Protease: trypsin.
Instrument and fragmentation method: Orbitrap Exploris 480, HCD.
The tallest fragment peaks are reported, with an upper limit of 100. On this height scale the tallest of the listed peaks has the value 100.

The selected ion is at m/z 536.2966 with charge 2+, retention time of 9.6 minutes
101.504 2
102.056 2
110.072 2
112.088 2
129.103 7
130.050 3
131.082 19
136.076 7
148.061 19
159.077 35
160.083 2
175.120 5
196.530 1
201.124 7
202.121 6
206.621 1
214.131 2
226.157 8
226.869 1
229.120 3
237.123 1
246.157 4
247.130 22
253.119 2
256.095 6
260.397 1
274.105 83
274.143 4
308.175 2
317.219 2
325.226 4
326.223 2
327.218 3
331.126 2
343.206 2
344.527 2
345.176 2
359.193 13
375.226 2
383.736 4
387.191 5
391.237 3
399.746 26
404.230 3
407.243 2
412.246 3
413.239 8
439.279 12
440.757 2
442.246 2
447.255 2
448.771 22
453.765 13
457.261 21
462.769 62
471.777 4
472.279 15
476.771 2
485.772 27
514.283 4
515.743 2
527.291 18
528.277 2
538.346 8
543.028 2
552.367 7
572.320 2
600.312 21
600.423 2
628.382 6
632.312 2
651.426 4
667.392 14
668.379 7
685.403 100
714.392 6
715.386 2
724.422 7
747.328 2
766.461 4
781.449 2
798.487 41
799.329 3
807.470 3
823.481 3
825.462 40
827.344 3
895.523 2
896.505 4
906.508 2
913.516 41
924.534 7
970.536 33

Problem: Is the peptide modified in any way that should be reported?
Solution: Negative.

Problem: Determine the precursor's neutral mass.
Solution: 1070.579 Da, where the mass equals 2 times (m/z − 1.00728).

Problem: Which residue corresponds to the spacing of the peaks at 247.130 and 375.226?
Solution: Delta = 128.096; match: lysine (K) (residue mass 128.095).

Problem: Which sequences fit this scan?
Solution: {"TGDIGRPKVE": "99%"}

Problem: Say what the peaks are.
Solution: y1 = 148.061; y2 = 247.130; y3 = 375.226; y4 = 472.279; y5 = 628.382; y6 = 685.403; y6++ = 343.206; y7 = 798.487; y7++ = 399.746; y8 = 913.516; y8++ = 457.261; y9 = 970.536; y9++ = 485.772; b2 = 159.077; b3 = 274.105; b4 = 387.191; b6 = 600.312; b8 = 825.462; b8++ = 413.239; b9 = 924.534; b9++ = 462.769; y1-H2O = 130.050; y2-H2O = 229.120; y6-H2O = 667.392; y6-NH3 = 668.379; y7-NH3++ = 391.237; y9-H2O++ = 476.771; b3-H2O = 256.095; b8-H2O++ = 404.230; b9-H2O++ = 453.765; a2 = 131.082; a4 = 359.193; a6 = 572.320; prec-H2O++ = 527.291; internal-GR = 214.131; internal-PK = 226.157; internal-PKV = 325.226; internal-IGR = 327.218; internal-GRPK = 439.279; internal-DIGR = 442.246; imm. E = 102.056; imm. R-NH3 = 112.088

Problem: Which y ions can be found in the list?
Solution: y1, y2, y3, y4, y5, y6, y7, y8 and y9.

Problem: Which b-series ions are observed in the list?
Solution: b2, b3, b4, b6, b8 and b9.

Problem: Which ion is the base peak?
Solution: The m/z 685.403 peak is y6, meaning the last 6 residues (GRPKVE), charge 1+.